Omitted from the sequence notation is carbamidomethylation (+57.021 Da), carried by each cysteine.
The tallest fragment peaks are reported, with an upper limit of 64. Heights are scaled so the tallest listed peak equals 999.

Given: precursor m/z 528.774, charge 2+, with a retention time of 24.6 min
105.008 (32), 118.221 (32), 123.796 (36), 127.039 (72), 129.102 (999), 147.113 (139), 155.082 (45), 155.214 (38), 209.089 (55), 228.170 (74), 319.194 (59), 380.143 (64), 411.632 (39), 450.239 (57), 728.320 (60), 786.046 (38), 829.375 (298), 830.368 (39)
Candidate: VKTYDMTAK [0.99]
Modifications: none; Chemical formula: C46H77N11O15S; Theoretical neutral mass: 1055.5321 Da; Explained intensity: 80%; Cleavages seen: 5 of 8; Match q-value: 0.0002; Protein: Intermembrane lipid transfer protein VPS13C (VPS13C, Q709C8); Location: 1463-1471; Protein's organism: Homo sapiens; Order not fixed by the main ion series: V1-K2, Y4-D5, T7-A8
Annotation:
  147.113 y1
  319.194 y3
  450.239 y4
  728.320 y6
  829.375 y7
  228.170 b2
  129.102 y1-H2O
  380.143 internal-TYD

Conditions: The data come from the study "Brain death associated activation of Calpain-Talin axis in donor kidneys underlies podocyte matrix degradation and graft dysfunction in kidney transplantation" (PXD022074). The sample comes from Homo sapiens. Experimental condition: run type: fraction series; material: kidney cortex biopsy, pooled; fraction: gel slice 03. Protein digestion was performed with trypsin. Spectra from Q Exactive HF.